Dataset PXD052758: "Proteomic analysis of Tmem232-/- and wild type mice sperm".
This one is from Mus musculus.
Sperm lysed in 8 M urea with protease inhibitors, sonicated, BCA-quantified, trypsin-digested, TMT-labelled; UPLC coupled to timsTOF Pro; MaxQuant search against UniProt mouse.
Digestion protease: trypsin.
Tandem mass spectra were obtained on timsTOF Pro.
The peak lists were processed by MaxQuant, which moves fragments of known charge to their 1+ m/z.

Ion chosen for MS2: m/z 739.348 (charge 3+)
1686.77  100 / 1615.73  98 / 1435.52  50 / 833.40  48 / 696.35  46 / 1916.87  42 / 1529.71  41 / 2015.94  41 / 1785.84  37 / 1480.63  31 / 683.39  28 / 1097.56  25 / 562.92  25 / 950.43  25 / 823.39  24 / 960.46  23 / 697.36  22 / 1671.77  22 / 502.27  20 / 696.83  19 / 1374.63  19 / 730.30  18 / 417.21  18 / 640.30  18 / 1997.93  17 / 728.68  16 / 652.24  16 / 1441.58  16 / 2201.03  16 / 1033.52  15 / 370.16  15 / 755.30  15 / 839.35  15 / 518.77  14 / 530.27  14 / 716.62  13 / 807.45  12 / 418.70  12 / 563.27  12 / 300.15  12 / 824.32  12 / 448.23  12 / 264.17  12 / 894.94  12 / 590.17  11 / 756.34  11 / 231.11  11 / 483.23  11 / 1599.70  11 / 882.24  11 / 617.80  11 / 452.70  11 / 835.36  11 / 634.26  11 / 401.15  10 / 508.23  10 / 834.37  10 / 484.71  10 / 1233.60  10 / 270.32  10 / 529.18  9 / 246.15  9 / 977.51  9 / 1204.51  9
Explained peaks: 448.23 is y3 +LC[Carbamidomethyl]R, 696.35 is y5 +FT, 833.40 is y6 +H, 417.21 is y6++, 1033.52 is y8 +TV, 1615.73 is y13, 1686.77 is y14 +A, 1785.84 is y15 +V, 1916.87 is y16 +M, 2015.94 is y17 +V, 300.15 is b3 +AEV, 530.27 is b5 +MV, 834.37 is b15++, 1374.63 is y11-NH3, 756.34 is y12-NH3++, 835.36 is y14-NH3++, 950.43 is y16-NH3++, 1997.93 is y17-H2O, 634.26 is b12-NH3++, 502.27 is a5, 231.11 is int. VM
Assignment: AEVMVASHNEDTVHFTLC[Carbamidomethyl]R (99%)
Modifications: carbamidomethylation on C18
Bonds covered: 10 of 18
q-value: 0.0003
From protein: Proline dehydrogenase 1, mitochondrial (Prodh, Q9WU79)
Location: 490-508
Species: Mus musculus
Observed mass: 2215.022 Da
Order taken from the database: A1-E2, S7-D11, T12-V13, L17-R19